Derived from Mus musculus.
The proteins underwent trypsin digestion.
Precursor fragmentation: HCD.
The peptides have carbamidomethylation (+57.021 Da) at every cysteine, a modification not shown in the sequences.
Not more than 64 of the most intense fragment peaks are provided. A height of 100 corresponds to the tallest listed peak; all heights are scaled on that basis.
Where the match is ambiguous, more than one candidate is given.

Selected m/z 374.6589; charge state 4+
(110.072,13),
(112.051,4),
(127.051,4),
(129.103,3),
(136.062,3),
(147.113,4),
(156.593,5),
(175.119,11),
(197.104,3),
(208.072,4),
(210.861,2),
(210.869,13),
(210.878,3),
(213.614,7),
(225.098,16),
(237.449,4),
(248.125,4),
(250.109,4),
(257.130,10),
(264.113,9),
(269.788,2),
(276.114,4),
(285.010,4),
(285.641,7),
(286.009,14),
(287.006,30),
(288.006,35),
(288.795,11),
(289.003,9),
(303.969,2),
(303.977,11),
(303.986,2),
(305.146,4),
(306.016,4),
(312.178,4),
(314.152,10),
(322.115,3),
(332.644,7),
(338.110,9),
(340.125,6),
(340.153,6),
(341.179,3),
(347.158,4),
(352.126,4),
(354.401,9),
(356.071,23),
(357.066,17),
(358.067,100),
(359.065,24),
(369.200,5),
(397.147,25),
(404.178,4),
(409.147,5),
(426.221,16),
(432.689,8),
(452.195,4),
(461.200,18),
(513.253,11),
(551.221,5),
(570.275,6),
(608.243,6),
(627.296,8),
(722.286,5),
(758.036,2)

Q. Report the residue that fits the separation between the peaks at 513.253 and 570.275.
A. The gap is 57.022, which matches glycine (G), residue mass 57.021.

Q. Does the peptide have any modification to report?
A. Yes. Mods: oxidation on M9.

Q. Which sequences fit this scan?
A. SHDGPGGNM(+15.99)GGSGGHR
ID confidence: 99%

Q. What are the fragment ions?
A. 110.072 (Imm-H); 156.593 (y2 2+); 175.119 (y1); 197.104 (a2); 213.614 (y4 2+); 225.098 (b2); 248.125 (y5-H2O 2+); 257.130 (y5 2+); 276.114 (b6 2+); 285.641 (y6 2+); 305.146 (y7-H2O 2+); 312.178 (y2); 314.152 (y7 2+); 322.115 (b3-H2O); 340.125 (b3); 369.200 (y3); 397.147 (b4); 426.221 (y4); 513.253 (y5); 551.221 (b6); 570.275 (y6); 608.243 (b7); 627.296 (y7); 722.286 (b8)

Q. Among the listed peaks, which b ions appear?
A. b2, b3, b4, b6, b7 and b8.